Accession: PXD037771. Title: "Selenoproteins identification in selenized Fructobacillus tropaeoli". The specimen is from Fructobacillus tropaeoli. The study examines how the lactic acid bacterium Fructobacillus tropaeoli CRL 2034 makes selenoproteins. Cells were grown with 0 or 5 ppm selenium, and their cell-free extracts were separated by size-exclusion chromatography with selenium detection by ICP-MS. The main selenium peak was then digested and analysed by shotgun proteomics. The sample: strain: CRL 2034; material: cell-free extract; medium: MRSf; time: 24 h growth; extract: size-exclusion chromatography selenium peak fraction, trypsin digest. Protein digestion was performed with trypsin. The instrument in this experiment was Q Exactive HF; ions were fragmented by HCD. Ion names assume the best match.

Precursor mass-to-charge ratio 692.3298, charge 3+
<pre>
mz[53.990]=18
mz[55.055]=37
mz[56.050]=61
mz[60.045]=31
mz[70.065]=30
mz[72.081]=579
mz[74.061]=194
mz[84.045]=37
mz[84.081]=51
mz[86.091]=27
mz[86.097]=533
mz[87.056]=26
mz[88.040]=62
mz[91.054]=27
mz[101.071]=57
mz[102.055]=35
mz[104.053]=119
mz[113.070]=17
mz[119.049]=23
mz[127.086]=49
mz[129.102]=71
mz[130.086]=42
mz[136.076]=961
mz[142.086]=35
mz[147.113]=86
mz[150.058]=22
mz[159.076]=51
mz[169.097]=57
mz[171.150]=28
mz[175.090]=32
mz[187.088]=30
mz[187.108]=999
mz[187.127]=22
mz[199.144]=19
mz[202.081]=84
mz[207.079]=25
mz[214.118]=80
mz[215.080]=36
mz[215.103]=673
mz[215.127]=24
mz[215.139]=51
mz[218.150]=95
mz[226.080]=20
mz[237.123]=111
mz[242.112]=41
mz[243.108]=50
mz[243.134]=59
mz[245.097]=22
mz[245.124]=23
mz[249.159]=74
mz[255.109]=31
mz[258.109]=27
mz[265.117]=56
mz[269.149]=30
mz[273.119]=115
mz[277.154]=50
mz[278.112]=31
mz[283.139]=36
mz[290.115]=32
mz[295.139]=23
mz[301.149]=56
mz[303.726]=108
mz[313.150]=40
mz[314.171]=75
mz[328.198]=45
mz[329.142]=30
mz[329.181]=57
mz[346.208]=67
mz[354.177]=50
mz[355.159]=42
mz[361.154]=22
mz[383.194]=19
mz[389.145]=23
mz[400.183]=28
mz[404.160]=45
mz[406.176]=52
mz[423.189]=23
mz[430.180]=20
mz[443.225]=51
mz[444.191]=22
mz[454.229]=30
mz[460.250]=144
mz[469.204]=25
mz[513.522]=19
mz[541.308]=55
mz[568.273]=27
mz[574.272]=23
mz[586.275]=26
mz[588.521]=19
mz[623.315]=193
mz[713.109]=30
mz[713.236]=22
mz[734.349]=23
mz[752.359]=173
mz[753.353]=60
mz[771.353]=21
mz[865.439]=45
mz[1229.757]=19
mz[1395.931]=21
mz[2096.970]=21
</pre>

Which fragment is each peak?
147.11 is y1 | 74.06 is y1^2+ | 218.15 is y2 | 346.21 is y3 | 460.25 is y4 | 623.32 is y5 | 752.36 is y6 | 865.44 is y7 | 215.10 is b2 | 314.17 is b3 | 586.28 is b6 | 129.10 is y1-H2O | 130.09 is y1-NH3 | 328.20 is y3-H2O | 329.18 is y3-NH3 | 443.23 is y4-NH3 | 734.35 is y6-H2O | 568.27 is b6-H2O | 88.04 is a1 | 187.11 is a2 | 159.08 is int(SA) | 171.15 is int(VV-CO) | 199.14 is int(VV) | 202.08 is int(NS) | 214.12 is int(VN) | 215.14 is int(LE-CO) | 237.12 is int(TY-CO) | 243.11 is int(NQ) | 243.13 is int(LE) | 249.16 is int(YL-CO) | 255.11 is int(NSA-H2O) | 265.12 is int(TY) | 273.12 is int(NSA) | 277.15 is int(YL) | 278.11 is int(YN) | 283.14 is int(VNS-H2O) | 290.12 is int(SAM) | 301.15 is int(VNS) | 361.15 is int(SAMA) | 404.16 is int(NSAM) | 423.19 is int(SATY) | 60.05 is S immonium | 72.08 is V immonium | 84.05 is E-H2O immonium | 84.08 is K-NH3 immonium | 86.10 is L/I immonium | 87.06 is N immonium | 101.07 is Q immonium | 102.06 is E immonium | 104.05 is M immonium | 136.08 is Y immonium

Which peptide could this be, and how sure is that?
DVVNSAMASATYLEYNQAK
Estimated probability: 0.99

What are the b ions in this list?
b2, b3 and b6.

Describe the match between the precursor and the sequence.
Error -0.1 ppm vs. calculated m/z 692.3298.

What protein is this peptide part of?
Periplasmic component (OppA) (R53137_KAKDMLNK_01432, A0ABM9N0L3), residues 284 to 302 (shared; other genes: 1).